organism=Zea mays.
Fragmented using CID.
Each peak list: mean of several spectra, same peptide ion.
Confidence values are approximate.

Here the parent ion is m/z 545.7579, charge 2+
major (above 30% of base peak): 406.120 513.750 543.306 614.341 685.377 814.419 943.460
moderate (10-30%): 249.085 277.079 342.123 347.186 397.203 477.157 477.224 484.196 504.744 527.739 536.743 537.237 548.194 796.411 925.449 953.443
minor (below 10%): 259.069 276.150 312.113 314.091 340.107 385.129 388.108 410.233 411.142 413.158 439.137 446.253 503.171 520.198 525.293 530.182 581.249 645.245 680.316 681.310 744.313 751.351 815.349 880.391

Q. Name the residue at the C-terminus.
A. K, lysine.

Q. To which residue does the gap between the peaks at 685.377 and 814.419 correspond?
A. The gap amounts to 129.042; the matching residue is glutamate (E) at residue mass 129.043.

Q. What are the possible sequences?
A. M(+15.99)EEAAPVAEK 99%

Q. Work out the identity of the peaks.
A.
a2 249.085
b2-H2O 259.069
y2 276.150
b2 277.079
b3-CH4SO 342.123
y3 347.186
b3-H2O 388.108
internal-PVAE 397.203
b3 406.120
b4-CH4SO 413.158
y4 446.253
b4 477.157
b5-CH4SO 484.196
parent-CH4SO(2+) 513.750
a5 520.198
y5-H2O 525.293
b5-H2O 530.182
parent-H2O(2+) 536.743
parent-NH3(2+) 537.237
y5 543.306
b5 548.194
b6-CH4SO 581.249
y6 614.341
b6 645.245
b7-CH4SO 680.316
b7-CH4SO isotope 681.310
y7 685.377
b7 744.313
b8-CH4SO 751.351
y8-H2O 796.411
y8 814.419
b8 815.349
b9-CH4SO 880.391
y9-H2O 925.449
y9 943.460

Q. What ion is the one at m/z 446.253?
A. The peak at m/z 446.253 belongs to y4, i.e. the last 4 residues (VAEK), charge 1+.

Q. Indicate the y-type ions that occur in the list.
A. y2, y3, y4, y5, y6, y7, y8 and y9.